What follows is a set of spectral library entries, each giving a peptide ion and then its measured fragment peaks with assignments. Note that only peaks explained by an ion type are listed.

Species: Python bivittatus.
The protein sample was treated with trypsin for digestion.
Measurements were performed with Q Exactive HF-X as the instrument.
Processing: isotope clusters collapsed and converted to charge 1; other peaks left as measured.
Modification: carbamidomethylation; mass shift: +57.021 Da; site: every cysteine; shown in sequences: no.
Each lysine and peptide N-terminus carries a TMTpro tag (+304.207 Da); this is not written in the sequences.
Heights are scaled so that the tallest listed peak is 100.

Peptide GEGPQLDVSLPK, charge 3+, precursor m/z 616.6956
187.108 5 internal-VS
226.119 10 internal-PQ
229.118 4 internal-LD
283.139 5 internal-GPQ
284.124 4 internal-EGP
305.214 6 intact tag
362.236 4 b_1
451.320 15 y_1
454.230 4 internal-PQLD
491.279 18 b_2
530.289 7 b_3-H2O
548.301 48 b_3
548.372 100 y_2
645.352 7 b_4
661.457 2 y_3
745.416 5 a_5
748.489 7 y_4
755.401 6 b_5-H2O
773.411 55 b_5
886.495 12 b_6
1001.522 18 b_7
1169.612 9 b_9-H2O
ID confidence: firm, 99%

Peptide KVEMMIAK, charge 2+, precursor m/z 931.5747
305.214 9 intact tag
451.320 16 y_1
522.358 10 y_2
635.441 3 y_3
670.900 2 b_6++
737.518 12 b_1
766.483 3 y_4
836.587 5 b_2
897.522 3 y_5
965.628 8 b_3
1026.564 4 y_6
1096.670 7 b_4
1125.633 6 y_7
1199.715 3 a_5
1227.710 16 b_5
1312.806 2 a_6
1340.793 13 b_6
1411.831 9 b_7
1862.149 100 precursor
ID confidence: firm, 99%

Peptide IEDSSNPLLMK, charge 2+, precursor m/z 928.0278
305.214 23 intact tag
390.303 13 a_1
418.299 37 b_1
451.320 50 y_1
547.340 11 b_2
582.361 35 y_2
662.368 30 b_3
695.445 26 y_3
749.401 10 b_4
836.432 10 b_5
905.582 54 y_5
950.475 54 b_6
1160.613 31 b_8
1193.689 12 y_8
1273.697 25 b_9
1404.736 9 b_10
1437.758 10 y_10
1855.055 100 precursor
ID confidence: firm, 99%